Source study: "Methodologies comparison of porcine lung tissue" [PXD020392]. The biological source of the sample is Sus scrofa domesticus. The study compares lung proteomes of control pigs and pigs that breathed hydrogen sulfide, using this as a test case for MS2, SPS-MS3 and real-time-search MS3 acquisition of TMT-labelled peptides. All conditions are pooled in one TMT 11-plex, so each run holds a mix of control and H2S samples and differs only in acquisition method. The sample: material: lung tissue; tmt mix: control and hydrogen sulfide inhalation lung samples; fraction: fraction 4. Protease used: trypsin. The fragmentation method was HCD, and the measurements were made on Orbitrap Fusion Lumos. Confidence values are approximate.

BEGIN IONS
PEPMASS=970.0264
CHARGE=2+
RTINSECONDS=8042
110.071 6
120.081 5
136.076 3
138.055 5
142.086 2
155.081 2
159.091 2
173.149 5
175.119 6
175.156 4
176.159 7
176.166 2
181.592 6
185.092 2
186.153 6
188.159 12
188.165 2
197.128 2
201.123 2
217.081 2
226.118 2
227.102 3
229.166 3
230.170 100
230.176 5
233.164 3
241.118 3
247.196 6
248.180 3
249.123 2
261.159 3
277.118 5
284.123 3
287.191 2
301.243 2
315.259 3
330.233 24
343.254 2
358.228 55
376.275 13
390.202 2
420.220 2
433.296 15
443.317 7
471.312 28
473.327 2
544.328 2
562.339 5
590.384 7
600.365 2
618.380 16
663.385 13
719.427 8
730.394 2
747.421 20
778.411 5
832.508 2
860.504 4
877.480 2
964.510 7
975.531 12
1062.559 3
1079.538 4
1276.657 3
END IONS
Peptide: (+229.16)-QLFEIDSVDTEGK(+229.16)
Certainty: 0.99
Modifications: a TMT 6/10/11-plex tag on the N-terminus and a TMT 6/10/11-plex tag on K13
Elemental formula: C80[13C]8H141N17[15N]2O29
Mass error: +1.6 ppm
Explained intensity: 77%
Measured neutral mass: 1938.038 Da
Order not shown by the fragments: none
Peak assignments: 120.081 [F immonium]; 217.081 [int DT]; 230.170 [whole tag]; 233.164 [int LF-CO]; 249.123 [int FE-CO]; 261.159 [int LF]; 277.118 [int FE]; 330.233 [a_1]; 358.228 [b_1]; 376.275 [y_1]; 390.202 [int LFE]; 433.296 [y_2]; 443.317 [a_2]; 471.312 [b_2]; 544.328 [y_3-H2O]; 562.339 [y_3]; 590.384 [a_3]; 600.365 [b_3-H2O]; 618.380 [b_3]; 663.385 [y_4]; 719.427 [a_4]; 730.394 [b_4-NH3]; 747.421 [b_4]; 778.411 [y_5]; 832.508 [a_5]; 860.504 [b_5]; 877.480 [y_6]; 964.510 [y_7]; 975.531 [b_6]; 1062.559 [b_7]; 1079.538 [y_8]; 1276.657 [b_9]